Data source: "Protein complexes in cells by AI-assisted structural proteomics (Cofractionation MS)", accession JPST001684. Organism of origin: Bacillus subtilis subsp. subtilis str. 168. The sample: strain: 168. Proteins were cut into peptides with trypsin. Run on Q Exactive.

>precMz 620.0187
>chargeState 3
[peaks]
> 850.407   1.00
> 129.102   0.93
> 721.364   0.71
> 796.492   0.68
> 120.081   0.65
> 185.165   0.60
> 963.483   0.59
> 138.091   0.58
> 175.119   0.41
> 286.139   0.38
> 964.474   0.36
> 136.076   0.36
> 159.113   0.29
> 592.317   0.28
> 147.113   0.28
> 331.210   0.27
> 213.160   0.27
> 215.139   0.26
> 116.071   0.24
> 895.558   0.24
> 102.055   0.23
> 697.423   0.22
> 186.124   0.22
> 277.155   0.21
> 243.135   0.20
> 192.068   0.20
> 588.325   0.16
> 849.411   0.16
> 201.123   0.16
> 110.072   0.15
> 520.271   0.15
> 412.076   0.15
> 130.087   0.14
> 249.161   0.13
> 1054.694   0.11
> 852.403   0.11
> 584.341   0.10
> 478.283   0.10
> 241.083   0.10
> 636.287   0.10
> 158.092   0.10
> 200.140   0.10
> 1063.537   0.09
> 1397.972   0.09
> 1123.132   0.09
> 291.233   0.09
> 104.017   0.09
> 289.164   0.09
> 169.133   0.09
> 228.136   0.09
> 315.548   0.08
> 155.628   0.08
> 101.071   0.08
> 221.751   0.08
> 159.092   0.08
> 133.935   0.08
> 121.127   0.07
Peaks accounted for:
  102.06 E immonium
  120.08 F immonium
  158.09 y1-NH3
  175.12 y1
  185.17 a2
  186.12 internal-KG
  200.14 internal-AK
  213.16 b2
  215.14 internal-IE-CO
  243.14 internal-IE
  286.14 internal-GEV
  331.21 y3
  478.28 y4
  592.32 y5
  697.42 b7
  721.36 y6
  796.49 b8
  850.41 y7
  895.56 b9
  963.48 y8
Peptide matches:
  IVAKGEVVVIEENFGVR: 99%
Mods: none; Chemical formula: C84H140N22O25; Theoretical neutral mass: 1857.0360 Da; Cleavages seen: 10 of 16; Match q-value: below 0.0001; Source protein: Flagellar motor switch phosphatase FliY (fliY, P24073); Location: 347-363; Species: Bacillus subtilis; Precursor neutral mass: 1857.034 Da; Order not fixed by the main ion series: I1-V2, A3-V7, G15-V16